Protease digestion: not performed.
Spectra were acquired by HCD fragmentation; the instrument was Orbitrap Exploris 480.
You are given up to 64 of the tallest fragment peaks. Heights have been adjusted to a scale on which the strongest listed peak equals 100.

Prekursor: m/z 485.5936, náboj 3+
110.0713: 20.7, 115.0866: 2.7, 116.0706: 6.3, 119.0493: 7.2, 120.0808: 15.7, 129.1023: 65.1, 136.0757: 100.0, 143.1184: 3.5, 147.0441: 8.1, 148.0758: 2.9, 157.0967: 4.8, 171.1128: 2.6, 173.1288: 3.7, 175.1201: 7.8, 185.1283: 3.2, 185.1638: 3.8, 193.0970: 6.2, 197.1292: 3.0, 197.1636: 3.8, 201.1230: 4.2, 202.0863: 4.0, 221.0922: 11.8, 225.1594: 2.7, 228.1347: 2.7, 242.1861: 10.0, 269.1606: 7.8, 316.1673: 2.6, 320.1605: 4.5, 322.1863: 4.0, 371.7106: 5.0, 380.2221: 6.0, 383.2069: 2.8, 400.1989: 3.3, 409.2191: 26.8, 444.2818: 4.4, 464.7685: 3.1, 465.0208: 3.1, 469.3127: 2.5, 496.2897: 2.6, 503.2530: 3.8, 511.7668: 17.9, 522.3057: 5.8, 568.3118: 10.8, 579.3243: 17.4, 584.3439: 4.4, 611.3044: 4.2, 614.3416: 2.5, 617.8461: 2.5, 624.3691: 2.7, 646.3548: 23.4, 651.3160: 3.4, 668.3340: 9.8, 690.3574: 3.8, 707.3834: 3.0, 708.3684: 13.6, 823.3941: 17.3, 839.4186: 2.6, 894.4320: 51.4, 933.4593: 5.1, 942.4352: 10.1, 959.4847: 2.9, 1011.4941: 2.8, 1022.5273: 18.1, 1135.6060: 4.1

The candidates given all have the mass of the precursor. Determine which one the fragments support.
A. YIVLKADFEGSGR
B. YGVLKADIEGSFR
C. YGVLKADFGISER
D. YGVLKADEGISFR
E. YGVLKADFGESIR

Answer: D

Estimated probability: 99%
Ions assigned:
175.12,y_1
322.19,y_2
409.22,y_3
522.31,y_4
579.32,y_5
708.37,y_6
823.39,y_7
894.43,y_8
1022.53,y_9
511.77,y_9++
1135.61,y_10
568.31,y_10++
617.85,y_11++
646.35,y_12++
221.09,b_2
320.16,b_3
933.46,b_9
690.36,y_6-H2O
503.25,y_9-NH3++
193.10,a_2
129.10,int(GV-CO)
143.12,int(GI-CO)
157.10,int(GV)
171.11,int(GI)
173.13,int(IS-CO)
201.12,int(IS)
242.19,int(LK)
120.08,imm. F
136.08,imm. Y